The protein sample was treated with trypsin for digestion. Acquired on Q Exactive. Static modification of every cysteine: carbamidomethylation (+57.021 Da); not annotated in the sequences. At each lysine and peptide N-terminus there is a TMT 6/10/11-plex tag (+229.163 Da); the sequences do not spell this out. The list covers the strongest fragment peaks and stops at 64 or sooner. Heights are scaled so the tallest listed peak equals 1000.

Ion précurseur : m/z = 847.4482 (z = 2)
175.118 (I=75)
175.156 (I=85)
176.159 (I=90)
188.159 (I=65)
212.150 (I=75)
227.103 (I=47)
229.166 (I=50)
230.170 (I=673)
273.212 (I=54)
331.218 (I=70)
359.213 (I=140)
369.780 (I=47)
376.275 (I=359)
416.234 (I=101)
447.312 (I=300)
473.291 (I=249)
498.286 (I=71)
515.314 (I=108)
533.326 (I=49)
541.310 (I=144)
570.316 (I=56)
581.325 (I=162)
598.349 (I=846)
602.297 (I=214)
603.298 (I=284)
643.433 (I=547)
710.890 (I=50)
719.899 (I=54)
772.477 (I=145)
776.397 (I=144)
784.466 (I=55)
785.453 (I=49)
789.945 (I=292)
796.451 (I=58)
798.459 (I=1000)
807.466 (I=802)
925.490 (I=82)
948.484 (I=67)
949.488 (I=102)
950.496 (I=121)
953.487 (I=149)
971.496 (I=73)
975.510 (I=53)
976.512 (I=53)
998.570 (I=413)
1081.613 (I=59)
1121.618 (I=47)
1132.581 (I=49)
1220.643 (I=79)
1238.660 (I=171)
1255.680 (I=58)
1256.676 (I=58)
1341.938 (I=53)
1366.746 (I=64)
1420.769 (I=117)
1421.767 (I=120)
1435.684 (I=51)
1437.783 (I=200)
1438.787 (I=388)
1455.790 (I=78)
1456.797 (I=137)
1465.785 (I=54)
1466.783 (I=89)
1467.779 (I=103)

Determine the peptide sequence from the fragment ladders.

A neutral mass of 1692.882 Da follows from the precursor at m/z 847.4482 with charge 2+.

Reading from the C-terminal end, the y series starts at water plus a proton (19.018):
y1 376.275: +357.257 = K(+229.16)
y2 447.312: +71.037 = A
y4 643.433: +196.121 = a gap consistent with P + V
y5 772.477: +129.044 = E
y7 998.570: +226.093 = a gap consistent with E + P
Last y -> MH+ (whole peptide): 695.32 = residues not identified by this step

b ions in order from the N-terminus, measured from a proton (1.007):
b1 359.213: +358.206 = E with the terminal +229.16
b2 515.314: +156.101 = R

Between the cleavages of b 515.314 and y 998.570, by the precursor mass: 181.01 = T(+79.97)

Partial sequence: ERT(+79.97)(226.093 Da)E(196.121 Da)AK.

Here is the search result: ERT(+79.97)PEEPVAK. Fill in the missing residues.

The gap of 226.093 is PE, calculated 226.095.
The gap of 196.121 is PV, calculated 196.121.
Peptide mass: 1692.885 Da (calculated).

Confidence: confident, 99%
Ion assignments: 227.10 int. PE; 230.17 tag ion; 331.22 a1+; 359.21 b1+; 376.28 y1+; 447.31 y2+; 498.29 b2-NH3+; 515.31 b2+; 541.31 y8-H3PO4++; 598.35 b3-H3PO4+; 643.43 y4+; 772.48 y5+; 798.46 parent-H3PO4++; 953.49 b6-H3PO4+; 998.57 y7+; 1081.61 y8-H3PO4+; 1220.64 b9-H3PO4+